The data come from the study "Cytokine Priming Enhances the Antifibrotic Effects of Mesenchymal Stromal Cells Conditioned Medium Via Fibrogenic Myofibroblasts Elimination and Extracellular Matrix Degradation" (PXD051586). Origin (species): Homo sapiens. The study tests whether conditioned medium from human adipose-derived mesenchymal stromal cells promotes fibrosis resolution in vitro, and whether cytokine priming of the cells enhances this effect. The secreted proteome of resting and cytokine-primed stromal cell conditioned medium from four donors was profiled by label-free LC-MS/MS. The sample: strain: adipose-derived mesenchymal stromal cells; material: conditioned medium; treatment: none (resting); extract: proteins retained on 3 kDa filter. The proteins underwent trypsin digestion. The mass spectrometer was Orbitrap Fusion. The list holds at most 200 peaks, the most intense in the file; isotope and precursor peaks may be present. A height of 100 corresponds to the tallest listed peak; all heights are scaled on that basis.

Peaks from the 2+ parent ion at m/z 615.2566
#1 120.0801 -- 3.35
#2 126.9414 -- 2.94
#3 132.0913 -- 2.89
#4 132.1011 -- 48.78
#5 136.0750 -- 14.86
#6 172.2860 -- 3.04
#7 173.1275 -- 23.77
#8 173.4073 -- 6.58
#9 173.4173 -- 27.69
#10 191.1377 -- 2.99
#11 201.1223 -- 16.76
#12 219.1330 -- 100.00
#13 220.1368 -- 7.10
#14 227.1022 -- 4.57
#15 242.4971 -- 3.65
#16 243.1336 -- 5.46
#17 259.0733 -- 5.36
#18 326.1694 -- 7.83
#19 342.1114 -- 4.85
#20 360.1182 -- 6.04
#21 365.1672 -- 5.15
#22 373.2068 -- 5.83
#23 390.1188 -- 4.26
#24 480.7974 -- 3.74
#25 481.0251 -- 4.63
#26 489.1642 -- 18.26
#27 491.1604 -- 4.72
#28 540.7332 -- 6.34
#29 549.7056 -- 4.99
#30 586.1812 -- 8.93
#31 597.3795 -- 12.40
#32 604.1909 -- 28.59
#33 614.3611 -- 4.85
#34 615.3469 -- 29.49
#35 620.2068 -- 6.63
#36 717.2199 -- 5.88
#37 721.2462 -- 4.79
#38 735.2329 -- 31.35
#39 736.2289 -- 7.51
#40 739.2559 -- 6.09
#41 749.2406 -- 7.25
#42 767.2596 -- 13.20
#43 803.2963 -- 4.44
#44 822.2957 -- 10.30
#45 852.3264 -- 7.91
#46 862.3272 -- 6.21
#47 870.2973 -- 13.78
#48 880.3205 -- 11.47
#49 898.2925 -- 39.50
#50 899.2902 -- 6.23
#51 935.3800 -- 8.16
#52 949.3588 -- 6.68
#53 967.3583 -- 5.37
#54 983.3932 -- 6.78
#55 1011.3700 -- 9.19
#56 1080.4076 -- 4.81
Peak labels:
132.10,y1+
219.13,y2+
390.12,b3+
491.16,b4+
620.21,b5+
735.23,b6+
898.29,b7+
1011.37,b8+
201.12,y2-H2O+
983.39,y8-H2O+
717.22,b6-H2O+
1080.41,b9-H2O+
870.30,a7+
259.07,internal PC[Carboxymethyl]
342.11,internal PC[Carboxymethyl]T-H2O
360.12,internal PC[Carboxymethyl]T
489.16,internal PC[Carboxymethyl]TE
604.19,internal PC[Carboxymethyl]TED
136.08,Imm-Y
220.14,y2+ isotope
899.29,b7+ isotope
Match: MPC[Carboxymethyl]TEDYLSL (prob. 99%)
Mods: carboxymethylation on C3 | Molecular formula: C52H80N10O20S2 | Theoretical neutral mass: 1228.4992 Da | Precursor mass error: -0.4 ppm | Backbone bonds with an ion: 7 of 9 | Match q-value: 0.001 | Source protein: Albumin (ALB, P02769) | Protein's organism: Bos taurus | Observed mass: 1228.499 Da